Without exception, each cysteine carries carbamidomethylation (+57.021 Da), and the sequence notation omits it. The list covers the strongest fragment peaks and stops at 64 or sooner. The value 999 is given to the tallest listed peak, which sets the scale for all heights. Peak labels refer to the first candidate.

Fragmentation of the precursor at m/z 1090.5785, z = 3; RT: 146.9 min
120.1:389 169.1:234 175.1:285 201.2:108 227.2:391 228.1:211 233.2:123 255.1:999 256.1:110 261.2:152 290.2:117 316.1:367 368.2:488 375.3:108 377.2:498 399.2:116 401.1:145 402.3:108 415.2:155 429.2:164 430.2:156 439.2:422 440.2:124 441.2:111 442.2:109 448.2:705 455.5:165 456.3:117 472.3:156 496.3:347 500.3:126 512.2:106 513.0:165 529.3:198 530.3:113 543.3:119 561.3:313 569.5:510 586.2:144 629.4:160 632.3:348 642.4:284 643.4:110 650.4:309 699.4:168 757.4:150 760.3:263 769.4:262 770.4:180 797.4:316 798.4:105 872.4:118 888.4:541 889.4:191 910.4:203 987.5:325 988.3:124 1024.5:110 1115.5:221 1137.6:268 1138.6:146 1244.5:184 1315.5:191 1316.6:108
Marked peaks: 120.1 immonium F, 175.1 y1, 227.2 a2, 255.1 b2, 290.2 y2, 368.2 b3, 377.2 y3, 439.2 b4, 440.2 b4 isotope, 448.2 y4, 496.3 b5, 543.3 y5-H2O, 561.3 y5, 569.5 b11 2+, 632.3 y6, 650.4 b7, 760.3 y7, 769.4 a8, 797.4 b8, 798.4 b8 isotope, 872.4 y16 2+, 888.4 y8, 889.4 y8 isotope, 910.4 b9, 987.5 y9, 988.3 y9 isotope, 1024.5 b10, 1115.5 y10, 1137.6 b11, 1138.6 b11 isotope, 1244.5 y11, 1315.5 y12, 1316.6 y12 isotope
Ranking:
#1 [Delta:H(2)C(2)]-VEIAGPGFINIFLEPAFLAEQVQQALASDR - high, 90%
Modifications: an acetaldehyde adduct on the N-terminus; Calculated monoisotopic mass: 3268.7132 Da; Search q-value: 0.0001; Residues the ladder does not order: V1-E2, P6-G7, F12-E14, P15-L18

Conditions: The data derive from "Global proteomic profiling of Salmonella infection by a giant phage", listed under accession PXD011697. Sample details: organism: Salmonella enterica serovar Typhimurium; material: cells; medium: M9CA medium with glucose. Proteins were digested with trypsin. MS/MS acquired on Orbitrap Fusion Lumos. Fragment tolerance: 0.5 m/z.